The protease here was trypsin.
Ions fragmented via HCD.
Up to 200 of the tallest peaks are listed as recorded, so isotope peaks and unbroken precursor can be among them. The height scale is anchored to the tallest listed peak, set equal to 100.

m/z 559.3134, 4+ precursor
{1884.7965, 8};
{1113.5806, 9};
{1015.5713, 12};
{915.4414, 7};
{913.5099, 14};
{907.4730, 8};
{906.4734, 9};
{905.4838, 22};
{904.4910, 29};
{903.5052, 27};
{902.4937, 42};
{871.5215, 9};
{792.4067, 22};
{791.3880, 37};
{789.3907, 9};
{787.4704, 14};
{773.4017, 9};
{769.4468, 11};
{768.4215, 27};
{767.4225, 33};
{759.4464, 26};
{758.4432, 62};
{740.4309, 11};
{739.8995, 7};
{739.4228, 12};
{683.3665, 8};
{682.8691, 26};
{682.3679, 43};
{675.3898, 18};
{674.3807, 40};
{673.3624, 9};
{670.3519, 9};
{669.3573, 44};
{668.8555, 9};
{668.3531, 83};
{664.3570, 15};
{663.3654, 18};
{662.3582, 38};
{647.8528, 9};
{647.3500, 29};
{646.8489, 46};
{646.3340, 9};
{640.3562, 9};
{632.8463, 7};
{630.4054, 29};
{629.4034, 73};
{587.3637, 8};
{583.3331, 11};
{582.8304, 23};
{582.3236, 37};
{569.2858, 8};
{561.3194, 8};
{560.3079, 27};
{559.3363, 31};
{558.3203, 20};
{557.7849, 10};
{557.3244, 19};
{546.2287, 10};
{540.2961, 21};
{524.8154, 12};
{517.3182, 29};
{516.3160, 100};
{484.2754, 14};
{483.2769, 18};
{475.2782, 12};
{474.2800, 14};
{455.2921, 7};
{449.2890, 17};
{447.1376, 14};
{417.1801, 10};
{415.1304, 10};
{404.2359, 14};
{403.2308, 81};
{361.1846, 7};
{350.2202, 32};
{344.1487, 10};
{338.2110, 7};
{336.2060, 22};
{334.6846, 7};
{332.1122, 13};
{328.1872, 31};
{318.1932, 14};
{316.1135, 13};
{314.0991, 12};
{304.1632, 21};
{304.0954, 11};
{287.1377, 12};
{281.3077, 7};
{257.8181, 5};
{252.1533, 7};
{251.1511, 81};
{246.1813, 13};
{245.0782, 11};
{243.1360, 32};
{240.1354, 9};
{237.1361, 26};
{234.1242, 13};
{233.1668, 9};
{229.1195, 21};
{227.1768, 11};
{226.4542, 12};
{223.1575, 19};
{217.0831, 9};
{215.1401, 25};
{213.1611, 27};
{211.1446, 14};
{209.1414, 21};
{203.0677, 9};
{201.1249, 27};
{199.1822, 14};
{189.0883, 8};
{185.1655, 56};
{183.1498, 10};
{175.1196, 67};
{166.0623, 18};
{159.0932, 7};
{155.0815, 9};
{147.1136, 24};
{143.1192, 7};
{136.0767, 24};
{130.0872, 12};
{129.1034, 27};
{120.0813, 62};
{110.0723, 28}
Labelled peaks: {"175.1196": "y1", "304.1632": "y2", "403.2308": "y3", "516.3160": "y4", "629.4034": "y5", "758.4432": "y6", "871.5215": "y7", "251.1511": "b2", "350.2202": "b3", "449.2890": "b4", "524.8154": "b10++", "582.3236": "b11++", "646.8489": "b12++", "682.3679": "b13++", "287.1377": "y2-NH3", "673.3624": "b13-H2O++", "223.1575": "a2", "316.1135": "internal DEA", "336.2060": "internal HVV", "344.1487": "internal VDE", "110.0723": "immonium H", "252.1533": "b2 iso1", "404.2359": "y3 iso1", "517.3182": "y4 iso1", "582.8304": "b11++ iso1", "583.3331": "b11++ iso2", "630.4054": "y5 iso1", "647.3500": "b12++ iso1", "647.8528": "b12++ iso2", "682.8691": "b13++ iso1", "683.3665": "b13++ iso2", "759.4464": "y6 iso1"}
Proposed sequence: LHVVKPSTSVDEALELLVER [possible]; alternatively LHVVKPSTSVDEALEILVER [possible]
The I/L forms fit the peaks equally well.
Precursor neutral mass: 2233.224 Da